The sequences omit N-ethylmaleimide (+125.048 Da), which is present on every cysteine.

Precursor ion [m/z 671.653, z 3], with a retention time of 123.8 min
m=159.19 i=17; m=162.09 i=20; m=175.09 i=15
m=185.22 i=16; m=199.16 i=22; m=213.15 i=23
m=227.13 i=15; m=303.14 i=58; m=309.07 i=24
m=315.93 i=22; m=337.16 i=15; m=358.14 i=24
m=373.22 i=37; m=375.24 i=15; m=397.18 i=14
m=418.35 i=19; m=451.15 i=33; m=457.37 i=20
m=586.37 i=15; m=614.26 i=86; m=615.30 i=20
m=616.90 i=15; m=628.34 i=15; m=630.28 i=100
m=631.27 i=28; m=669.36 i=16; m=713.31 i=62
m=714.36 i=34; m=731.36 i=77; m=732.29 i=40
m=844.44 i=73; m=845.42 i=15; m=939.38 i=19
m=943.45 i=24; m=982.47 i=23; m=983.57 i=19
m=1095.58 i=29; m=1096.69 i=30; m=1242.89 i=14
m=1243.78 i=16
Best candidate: (ac)-FFGGYVPEMVLTPDDQR
How sure: 85%
Next best: none of these (prob. 15%)
Mods: acetylation on the N-terminus | Monoisotopic mass: 2011.9350 Da | Backbone bonds with an ion: 12 of 16 | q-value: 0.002 | Organism: Homo sapiens | Neutral mass: 2011.937 Da | Order not shown by the fragments: F1-F2, P7-E8, P13-D14
Assignments: 162.09 a1; 175.09 y1; 303.14 y2; 309.07 a2; 337.16 b2; 418.35 y3; 451.15 b4; 614.26 b5; 615.30 b5 M+1; 630.28 y5; 631.27 y5 M+1; 713.31 b6; 714.36 b6 M+1; 731.36 y6; 732.29 y6 M+1; 844.44 y7; 845.42 y7 M+1; 939.38 b8; 943.45 y8

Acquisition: The study's record names Homo sapiens and Mus musculus. Conditions of this sample: extract: in-gel tryptic digest. The peptides result from digestion with trypsin. Run on Orbitrap Fusion Lumos, fragmented with HCD. Fragments were measured at unit resolution, so match them within 0.5 m/z.